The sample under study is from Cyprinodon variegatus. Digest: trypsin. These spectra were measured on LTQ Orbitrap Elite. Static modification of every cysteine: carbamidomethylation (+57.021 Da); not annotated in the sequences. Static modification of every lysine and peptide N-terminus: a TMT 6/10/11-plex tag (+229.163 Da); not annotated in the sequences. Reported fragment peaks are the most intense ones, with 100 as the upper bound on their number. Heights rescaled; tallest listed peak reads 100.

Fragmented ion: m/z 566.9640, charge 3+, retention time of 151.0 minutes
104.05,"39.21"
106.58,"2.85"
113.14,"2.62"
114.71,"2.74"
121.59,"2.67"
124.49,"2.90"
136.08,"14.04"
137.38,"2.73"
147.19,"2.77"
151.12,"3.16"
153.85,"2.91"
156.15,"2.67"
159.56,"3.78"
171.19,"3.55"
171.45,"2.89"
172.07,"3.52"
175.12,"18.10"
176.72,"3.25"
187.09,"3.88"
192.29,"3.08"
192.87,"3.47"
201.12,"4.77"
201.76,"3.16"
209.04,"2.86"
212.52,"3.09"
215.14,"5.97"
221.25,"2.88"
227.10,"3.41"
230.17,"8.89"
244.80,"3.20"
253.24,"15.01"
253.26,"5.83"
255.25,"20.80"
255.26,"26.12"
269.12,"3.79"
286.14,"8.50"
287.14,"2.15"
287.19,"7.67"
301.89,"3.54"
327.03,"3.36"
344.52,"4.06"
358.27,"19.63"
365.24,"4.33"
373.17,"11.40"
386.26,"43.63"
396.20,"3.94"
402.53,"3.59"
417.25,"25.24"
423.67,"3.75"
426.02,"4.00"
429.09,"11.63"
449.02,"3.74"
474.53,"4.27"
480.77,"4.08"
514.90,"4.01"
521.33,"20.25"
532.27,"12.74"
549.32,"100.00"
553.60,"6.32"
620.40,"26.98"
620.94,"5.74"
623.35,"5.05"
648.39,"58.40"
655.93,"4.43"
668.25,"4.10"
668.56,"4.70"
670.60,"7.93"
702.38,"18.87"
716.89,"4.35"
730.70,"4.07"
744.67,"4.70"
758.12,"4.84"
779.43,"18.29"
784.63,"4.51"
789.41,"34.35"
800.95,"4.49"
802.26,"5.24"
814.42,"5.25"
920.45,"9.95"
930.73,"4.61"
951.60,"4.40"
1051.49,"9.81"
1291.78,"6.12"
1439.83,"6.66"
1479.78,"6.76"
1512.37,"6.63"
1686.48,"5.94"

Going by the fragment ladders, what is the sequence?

Precursor record: m/z 566.9640 | charge 3+ | neutral mass 1697.870 Da.

For the y series, read from the C-terminus and start from water plus a proton (19.018):
y1 175.12: +156.10 = R
y3 417.25: +242.13 = a gap, perhaps E + L/I
y4 532.27: +115.02 = D
y6 702.38: +170.11 = a gap, perhaps A + V, or G + L/I
y7 789.41: +87.03 = S
y8 920.45: +131.04 = M
y9 1051.49: +131.04 = M
Step from the final y ion to the whole peptide (MH+): 647.39 = an unread stretch

From the N-terminus, the b series, with one proton (1.007) as its origin:
b1 287.19: +286.18 = G with the terminal +229.16
b2 386.26: +99.07 = V
b3 549.32: +163.06 = Y
b4 648.39: +99.07 = V
b5 779.43: +131.04 = M

That gives GVYVMMS<170.11>D<242.13>R; these steps do not settle the rest.

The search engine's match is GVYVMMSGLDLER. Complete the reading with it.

170.11 Da is GL, whose residues add up to 170.106.
242.13 Da is LE, whose residues add up to 242.127.
Total: 1697.868 Da calculated, 1697.870 Da from the precursor.

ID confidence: 99%
Annotated peaks: 175.12 [y(1)+], 417.25 [y(3)+], 532.27 [y(4)+], 702.38 [y(6)+], 789.41 [y(7)+], 920.45 [y(8)+], 1051.49 [y(9)+], 287.19 [b(1)+], 386.26 [b(2)+], 549.32 [b(3)+], 648.39 [b(4)+], 779.43 [b(5)+], 287.14 [y(2)-NH3+], 358.27 [a(2)+], 521.33 [a(3)+], 620.40 [a(4)+], 286.14 [GLD internal], 373.17 [SGLD internal], 104.05 [imm M], 136.08 [imm Y], 230.17 [cleaved tag]